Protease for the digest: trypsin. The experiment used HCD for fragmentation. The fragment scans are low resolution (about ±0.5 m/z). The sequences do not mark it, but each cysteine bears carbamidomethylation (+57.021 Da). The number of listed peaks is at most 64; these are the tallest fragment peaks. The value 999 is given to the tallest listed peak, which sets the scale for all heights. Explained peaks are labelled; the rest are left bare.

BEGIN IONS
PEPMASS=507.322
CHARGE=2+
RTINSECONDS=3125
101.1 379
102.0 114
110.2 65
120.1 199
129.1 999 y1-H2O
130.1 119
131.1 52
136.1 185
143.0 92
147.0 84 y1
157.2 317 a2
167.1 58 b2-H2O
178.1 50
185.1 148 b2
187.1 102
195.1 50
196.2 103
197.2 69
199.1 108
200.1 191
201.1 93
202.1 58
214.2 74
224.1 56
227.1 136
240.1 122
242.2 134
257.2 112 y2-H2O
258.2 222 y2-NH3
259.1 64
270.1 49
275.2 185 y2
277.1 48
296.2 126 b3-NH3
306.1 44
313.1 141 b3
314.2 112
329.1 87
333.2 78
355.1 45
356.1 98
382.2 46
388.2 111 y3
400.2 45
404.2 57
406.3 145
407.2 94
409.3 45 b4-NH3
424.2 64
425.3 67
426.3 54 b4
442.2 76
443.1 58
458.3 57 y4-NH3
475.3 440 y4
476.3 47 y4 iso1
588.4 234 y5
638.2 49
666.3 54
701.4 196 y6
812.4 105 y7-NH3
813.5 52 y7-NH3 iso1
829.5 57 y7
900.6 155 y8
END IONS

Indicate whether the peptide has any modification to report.
No.

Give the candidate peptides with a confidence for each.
{"LAQLISLQK": "99%"}

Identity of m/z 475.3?
That's y4 at m/z 475.3, in other words the last 4 residues (SLQK), charge 1+.

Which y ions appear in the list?
y1, y2, y3, y4, y5, y6, y7 and y8.

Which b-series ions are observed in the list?
b2, b3 and b4.